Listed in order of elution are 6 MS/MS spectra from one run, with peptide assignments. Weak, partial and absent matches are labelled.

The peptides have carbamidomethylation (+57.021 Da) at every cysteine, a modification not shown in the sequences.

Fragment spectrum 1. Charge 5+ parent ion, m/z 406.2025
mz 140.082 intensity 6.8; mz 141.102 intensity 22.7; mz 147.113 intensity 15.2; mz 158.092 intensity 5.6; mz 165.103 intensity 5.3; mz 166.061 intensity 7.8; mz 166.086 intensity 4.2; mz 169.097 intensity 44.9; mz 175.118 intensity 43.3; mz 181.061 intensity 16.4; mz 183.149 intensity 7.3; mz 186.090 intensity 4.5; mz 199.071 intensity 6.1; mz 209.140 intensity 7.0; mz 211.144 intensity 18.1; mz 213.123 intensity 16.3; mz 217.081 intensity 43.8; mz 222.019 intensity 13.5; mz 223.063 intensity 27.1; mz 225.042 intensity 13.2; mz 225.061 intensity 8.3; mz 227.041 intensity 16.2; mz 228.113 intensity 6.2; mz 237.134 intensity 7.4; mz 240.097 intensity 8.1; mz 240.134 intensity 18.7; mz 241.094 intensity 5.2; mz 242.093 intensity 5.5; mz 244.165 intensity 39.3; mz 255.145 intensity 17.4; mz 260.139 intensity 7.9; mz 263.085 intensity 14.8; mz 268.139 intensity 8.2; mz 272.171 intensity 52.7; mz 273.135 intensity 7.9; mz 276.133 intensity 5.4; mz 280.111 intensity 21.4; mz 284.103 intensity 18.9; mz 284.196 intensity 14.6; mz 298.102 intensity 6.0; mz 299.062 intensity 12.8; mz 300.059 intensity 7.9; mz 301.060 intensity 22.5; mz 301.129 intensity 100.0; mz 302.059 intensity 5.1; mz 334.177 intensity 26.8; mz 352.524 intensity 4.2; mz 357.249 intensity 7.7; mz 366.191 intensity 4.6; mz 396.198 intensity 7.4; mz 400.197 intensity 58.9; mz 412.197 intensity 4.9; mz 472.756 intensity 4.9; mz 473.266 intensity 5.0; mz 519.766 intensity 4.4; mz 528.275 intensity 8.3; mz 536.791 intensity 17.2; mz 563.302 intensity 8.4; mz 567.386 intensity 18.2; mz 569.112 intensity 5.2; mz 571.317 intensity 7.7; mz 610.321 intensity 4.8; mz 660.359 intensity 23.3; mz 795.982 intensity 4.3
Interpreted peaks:
ion	m/z
y1 +R	175.12
y2 +P	272.17
y5 +PGH	563.30
y6 +P	660.36
y8++ +QR	472.76
y9++ +Q	536.79
y10++ +F	610.32
b2 +YH	301.13
b3 +V	400.20
y1-NH3	158.09
y2-NH3	255.15
y9-NH3++	528.28
a2	273.14
Putative peptide: YHVFTCFQQRPPGHPR - firm
Chemical formula: C92H131N29O22S
Error: +0.8 ppm
Intensity explained: 35%

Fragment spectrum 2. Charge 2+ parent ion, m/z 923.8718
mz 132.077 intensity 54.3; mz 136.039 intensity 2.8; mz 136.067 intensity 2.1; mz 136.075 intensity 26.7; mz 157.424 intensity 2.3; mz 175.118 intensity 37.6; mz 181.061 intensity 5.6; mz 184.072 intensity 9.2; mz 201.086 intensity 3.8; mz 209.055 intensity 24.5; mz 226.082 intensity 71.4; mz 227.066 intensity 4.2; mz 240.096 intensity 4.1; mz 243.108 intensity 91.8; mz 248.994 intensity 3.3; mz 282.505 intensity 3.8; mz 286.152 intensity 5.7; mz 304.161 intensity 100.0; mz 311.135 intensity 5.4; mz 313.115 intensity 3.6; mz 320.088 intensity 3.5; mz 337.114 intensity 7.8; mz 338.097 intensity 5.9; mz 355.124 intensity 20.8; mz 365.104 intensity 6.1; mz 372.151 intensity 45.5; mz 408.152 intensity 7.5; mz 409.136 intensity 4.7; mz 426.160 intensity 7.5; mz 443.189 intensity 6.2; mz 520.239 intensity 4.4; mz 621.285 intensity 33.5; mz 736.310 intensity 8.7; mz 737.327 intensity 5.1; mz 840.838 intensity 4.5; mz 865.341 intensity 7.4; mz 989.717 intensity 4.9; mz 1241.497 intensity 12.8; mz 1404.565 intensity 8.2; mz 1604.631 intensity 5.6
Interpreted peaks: no assignments
Putative peptide: none found

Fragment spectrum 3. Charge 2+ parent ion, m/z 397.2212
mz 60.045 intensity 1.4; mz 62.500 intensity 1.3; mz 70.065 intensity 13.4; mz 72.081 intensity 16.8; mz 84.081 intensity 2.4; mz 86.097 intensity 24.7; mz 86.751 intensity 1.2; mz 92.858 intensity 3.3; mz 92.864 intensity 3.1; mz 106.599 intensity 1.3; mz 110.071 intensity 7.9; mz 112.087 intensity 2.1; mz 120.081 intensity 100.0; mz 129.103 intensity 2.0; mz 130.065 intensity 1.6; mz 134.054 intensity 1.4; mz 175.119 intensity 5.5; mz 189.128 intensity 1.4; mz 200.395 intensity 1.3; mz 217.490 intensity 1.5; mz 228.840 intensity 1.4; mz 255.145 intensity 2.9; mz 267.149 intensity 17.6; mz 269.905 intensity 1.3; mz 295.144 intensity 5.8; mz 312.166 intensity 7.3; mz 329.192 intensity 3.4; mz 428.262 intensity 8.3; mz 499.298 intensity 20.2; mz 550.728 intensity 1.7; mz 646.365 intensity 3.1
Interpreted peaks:
ion	m/z
y1 +R	175.12
y5	499.30
y6 +F	646.37
b2 +FF	295.14
y2-NH3	255.15
a2	267.15
Imm-P	70.07
Imm-V	72.08
Imm-R-NH3	112.09
Imm-F	120.08
Putative peptide: FFGVAPR - speculative

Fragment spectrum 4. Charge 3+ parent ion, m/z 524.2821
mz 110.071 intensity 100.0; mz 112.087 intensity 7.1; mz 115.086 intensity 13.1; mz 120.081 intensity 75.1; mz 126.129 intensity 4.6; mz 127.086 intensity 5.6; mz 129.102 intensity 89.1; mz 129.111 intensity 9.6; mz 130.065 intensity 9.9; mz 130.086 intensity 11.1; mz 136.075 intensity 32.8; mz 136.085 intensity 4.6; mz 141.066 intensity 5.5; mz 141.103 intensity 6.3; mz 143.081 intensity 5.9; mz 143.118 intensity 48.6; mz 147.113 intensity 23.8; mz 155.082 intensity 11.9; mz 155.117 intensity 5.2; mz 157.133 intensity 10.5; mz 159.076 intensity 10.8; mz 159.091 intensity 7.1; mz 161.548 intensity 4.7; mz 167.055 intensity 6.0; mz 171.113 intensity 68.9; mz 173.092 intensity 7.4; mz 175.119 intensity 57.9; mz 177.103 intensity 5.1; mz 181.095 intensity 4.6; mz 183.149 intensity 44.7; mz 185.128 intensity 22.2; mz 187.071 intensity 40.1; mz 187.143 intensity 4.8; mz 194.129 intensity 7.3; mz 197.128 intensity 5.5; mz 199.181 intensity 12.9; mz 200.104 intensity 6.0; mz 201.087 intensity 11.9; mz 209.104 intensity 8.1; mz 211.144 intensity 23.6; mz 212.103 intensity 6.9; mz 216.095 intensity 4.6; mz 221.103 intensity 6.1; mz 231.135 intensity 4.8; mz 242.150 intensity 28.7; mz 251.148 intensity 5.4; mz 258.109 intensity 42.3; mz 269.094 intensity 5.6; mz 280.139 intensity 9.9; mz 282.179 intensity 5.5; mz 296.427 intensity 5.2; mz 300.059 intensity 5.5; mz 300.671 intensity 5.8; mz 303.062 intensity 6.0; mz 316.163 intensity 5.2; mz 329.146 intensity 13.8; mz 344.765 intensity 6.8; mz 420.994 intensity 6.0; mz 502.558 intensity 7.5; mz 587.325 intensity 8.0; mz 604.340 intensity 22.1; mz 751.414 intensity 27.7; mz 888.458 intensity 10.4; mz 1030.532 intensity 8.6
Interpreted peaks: no assignments
Putative peptide: unidentified

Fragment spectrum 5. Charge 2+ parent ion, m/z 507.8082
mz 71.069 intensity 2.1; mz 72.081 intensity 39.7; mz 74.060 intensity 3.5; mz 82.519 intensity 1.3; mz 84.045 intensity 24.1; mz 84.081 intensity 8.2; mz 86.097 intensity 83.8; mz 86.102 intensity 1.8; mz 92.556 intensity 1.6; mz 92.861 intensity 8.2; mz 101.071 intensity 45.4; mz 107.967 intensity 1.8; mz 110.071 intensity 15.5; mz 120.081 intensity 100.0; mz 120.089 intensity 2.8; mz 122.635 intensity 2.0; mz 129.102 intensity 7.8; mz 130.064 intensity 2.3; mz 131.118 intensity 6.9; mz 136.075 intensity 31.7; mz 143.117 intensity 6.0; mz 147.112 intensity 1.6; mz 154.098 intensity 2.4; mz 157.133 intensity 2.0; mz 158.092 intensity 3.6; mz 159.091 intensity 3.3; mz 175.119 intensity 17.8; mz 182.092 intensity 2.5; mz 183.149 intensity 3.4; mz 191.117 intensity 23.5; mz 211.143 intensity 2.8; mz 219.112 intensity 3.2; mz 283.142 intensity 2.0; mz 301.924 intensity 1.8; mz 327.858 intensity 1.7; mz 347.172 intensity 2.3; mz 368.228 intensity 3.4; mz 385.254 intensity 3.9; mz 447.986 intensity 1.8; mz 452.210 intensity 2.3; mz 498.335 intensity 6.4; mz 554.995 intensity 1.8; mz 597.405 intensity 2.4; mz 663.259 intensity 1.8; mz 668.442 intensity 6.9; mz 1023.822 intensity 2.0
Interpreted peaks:
ion	m/z
y1 +R	175.12
y3 +PL	385.25
y4 +L	498.34
y5 +V	597.41
y6 +A	668.44
b2 +AF	219.11
b3 +Q	347.17
y1-NH3	158.09
y3-NH3	368.23
a2	191.12
internal LP-CO	183.15
internal LP	211.14
Imm-V	72.08
Imm-Q-NH3	84.05
Imm-L/I	86.10
Imm-Q	101.07
Imm-F	120.08
Putative peptide: AFQAVLPLR - fair

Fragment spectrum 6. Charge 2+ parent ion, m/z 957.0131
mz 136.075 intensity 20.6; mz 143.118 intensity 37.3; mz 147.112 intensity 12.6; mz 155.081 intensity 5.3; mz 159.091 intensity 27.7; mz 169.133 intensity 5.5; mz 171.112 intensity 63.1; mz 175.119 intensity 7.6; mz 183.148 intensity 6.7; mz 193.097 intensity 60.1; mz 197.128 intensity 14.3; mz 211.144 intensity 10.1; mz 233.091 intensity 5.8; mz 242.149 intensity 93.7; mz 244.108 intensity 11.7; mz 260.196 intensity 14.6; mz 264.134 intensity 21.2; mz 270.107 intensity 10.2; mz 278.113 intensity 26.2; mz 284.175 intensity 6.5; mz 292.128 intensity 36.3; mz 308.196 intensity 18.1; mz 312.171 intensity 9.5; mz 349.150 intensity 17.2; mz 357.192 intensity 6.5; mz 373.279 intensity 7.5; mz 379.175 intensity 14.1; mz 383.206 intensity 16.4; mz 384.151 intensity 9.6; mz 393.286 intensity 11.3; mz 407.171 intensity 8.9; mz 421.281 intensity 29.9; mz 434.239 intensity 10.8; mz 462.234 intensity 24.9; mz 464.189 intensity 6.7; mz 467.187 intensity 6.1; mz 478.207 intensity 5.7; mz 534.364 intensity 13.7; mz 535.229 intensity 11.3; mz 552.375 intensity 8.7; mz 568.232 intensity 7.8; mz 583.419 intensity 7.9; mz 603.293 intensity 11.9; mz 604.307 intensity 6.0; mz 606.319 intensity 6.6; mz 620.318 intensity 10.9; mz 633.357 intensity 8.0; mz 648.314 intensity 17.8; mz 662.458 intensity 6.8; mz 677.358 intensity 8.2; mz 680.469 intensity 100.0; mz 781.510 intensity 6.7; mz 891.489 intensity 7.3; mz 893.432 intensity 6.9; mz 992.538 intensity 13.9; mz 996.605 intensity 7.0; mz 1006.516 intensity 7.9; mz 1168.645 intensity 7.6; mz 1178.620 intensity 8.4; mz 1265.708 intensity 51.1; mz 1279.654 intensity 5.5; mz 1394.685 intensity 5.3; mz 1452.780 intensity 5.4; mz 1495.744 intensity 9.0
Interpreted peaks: no assignments
Putative peptide: unknown

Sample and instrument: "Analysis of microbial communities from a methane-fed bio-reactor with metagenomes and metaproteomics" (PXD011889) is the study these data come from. Urea lysis with sonication, reduction/alkylation, two-step trypsin digestion, high-pH reverse-phase fractionation pooled into four fractions; nanoLC (EASY-nLC 1000) C18 gradient, NSI, Q Exactive Plus data-dependent MS/MS (top 20). Recorded for this sample: organism: bioreactor microbial community (Methylocystis, Pseudoxanthomonas, Meiothermus); treatment: methane with selenate as electron acceptor. Proteolytic enzyme: trypsin. Instrument: Q Exactive Plus, HCD.